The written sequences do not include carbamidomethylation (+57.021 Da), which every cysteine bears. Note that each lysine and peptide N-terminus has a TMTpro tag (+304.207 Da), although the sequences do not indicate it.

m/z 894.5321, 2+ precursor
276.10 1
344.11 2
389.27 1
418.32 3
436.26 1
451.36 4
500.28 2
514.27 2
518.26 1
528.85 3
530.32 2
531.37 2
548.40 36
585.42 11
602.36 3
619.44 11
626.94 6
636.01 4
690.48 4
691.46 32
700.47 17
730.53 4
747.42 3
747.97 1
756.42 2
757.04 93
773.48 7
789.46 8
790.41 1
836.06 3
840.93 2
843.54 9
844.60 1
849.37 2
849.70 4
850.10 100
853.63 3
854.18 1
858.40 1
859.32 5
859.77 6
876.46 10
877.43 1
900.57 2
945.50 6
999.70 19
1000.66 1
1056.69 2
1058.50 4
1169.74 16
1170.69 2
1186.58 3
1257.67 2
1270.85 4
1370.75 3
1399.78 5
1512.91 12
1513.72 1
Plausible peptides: {"LLAQLGVGITELWA": "very high"}
Modifications: only the fixed ones; Formula: C78[13C]7H139N17[15N]2O22; Theoretical neutral mass: 1787.0518 Da; Mass error: -1.2 ppm; Bonds covered: 12 of 13; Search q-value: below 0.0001; Protein: Nucleoside triphosphate pyrophosphatase (KY5_5059c, A0A291QEY5)
Ion assignments:
y2: 276.10
y3: 389.27
b1: 418.32
y4: 518.26
b2: 531.37
b3-17: 585.42
b3: 602.36
y5: 619.44
b4: 730.53
y7: 789.46
y7 M+1: 790.41
b5: 843.54
b5 M+1: 844.60
b6: 900.57
y9: 945.50
b7: 999.70
b7 M+1: 1000.66
b8: 1056.69
y10: 1058.50
b9: 1169.74
b9 M+1: 1170.69
y11: 1186.58
y12: 1257.67
b10: 1270.85
y13: 1370.75
b11: 1399.78
b12: 1512.91
b12 M+1: 1513.72

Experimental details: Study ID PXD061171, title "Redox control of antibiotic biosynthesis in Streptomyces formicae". This one is from Streptomyces formicae. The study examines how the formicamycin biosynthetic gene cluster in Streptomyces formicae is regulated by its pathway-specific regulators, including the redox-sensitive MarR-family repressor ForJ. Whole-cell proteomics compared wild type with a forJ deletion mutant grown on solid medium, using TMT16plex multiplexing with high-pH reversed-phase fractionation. Sample conditions: material: whole-cell biomass; medium: SFM agar; time: 5 days growth. The protease used was trypsin. These are CID spectra acquired on Orbitrap Eclipse. Fragment masses are of low resolution, good to about 0.5 m/z.